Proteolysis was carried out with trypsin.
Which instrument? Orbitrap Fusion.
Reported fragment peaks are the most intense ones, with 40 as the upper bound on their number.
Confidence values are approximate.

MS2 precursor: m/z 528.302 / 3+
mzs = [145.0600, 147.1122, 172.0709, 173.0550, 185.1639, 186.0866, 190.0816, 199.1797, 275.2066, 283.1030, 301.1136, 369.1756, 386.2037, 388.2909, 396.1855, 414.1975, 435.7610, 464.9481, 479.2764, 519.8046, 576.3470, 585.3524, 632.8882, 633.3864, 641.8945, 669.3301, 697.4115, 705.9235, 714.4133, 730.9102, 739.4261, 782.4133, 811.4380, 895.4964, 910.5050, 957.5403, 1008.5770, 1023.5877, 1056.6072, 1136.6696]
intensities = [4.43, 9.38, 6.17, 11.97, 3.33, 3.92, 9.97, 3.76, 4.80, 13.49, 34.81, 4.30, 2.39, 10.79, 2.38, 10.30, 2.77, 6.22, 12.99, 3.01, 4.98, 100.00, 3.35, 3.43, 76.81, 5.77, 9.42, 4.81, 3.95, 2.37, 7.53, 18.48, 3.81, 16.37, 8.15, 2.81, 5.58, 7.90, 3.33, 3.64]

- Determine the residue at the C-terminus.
  K, that is, lysine.

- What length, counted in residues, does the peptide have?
  14 residues in total.

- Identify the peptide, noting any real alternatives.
  DGQIIVSRPNDLKK 0.99

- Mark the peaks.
  585.3524 -> y10++, 641.8945 -> y11++, 301.1136 -> b3, 283.1030 -> b3-H2O, 479.2764 -> y8++, 173.0550 -> b2, 388.2909 -> y3, 414.1975 -> b4, 697.4115 -> y12-NH3++, 147.1122 -> y1, 576.3470 -> y10-H2O++, 705.9235 -> y12++, 275.2066 -> y2, 145.0600 -> a2, 714.4133 -> y6, 186.0866 -> GQ internal, 633.3864 -> y11-NH3++, 632.8882 -> y11-H2O++, 1056.6072 -> y9, 519.8046 -> y9-H2O++, 957.5403 -> y8, 435.7610 -> y7++, 386.2037 -> a4, 396.1855 -> b4-H2O

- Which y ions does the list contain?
  y1, y2, y3, y6, y7, y8, y9, y10, y11 and y12.

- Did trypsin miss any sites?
  1 left uncut: after K13.

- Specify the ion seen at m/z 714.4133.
  The annotation at m/z 714.4133 is y6, which stands for the last 6 residues (PNDLKK), charge 1+.